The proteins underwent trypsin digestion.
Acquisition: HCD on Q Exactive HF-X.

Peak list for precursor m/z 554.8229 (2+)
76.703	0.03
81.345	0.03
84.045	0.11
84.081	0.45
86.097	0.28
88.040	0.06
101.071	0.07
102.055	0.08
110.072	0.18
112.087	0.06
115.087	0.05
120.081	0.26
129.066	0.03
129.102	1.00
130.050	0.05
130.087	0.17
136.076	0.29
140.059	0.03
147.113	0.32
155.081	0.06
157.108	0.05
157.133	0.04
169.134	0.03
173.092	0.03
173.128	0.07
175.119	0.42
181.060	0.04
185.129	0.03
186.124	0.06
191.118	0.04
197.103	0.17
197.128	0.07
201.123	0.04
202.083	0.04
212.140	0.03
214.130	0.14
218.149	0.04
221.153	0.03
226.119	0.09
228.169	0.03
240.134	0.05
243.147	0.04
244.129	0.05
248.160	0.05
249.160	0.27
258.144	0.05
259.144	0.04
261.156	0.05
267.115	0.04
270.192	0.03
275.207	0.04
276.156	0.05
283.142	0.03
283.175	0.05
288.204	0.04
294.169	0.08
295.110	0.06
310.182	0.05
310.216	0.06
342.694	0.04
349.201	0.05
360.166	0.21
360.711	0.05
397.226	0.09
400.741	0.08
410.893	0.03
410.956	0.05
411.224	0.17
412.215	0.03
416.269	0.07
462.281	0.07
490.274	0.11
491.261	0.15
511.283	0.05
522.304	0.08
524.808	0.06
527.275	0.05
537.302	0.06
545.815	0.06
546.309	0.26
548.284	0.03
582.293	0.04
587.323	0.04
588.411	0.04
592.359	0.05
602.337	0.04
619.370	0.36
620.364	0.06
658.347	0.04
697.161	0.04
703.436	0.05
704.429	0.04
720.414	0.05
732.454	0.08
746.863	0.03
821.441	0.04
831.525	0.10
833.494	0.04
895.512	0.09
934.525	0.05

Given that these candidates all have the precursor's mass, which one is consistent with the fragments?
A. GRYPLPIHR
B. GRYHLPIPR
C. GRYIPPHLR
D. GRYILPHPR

C, that is, GRYIPPHLR. The number of matched b and y ions is 8 for A, 5 for B, 13 for C and 8 for D.

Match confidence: 0.99
Fragment matches:
86.097  imm. L/I
110.072  imm. H
112.087  imm. R-NH3
136.076  imm. Y
157.108  y1-H2O
175.119  y1
197.103  b2-NH3
214.130  b2
270.192  y2-H2O
288.204  y2
294.169  b5^2
342.694  b6^2
349.201  a3
360.166  b3-NH3
411.224  b7^2
462.281  a4
490.274  b4
545.815  precursor-H2O^2
546.309  precursor-NH3^2
587.323  b5
602.337  y5-NH3
619.370  y5
732.454  y6
821.441  b7
895.512  y7
934.525  b8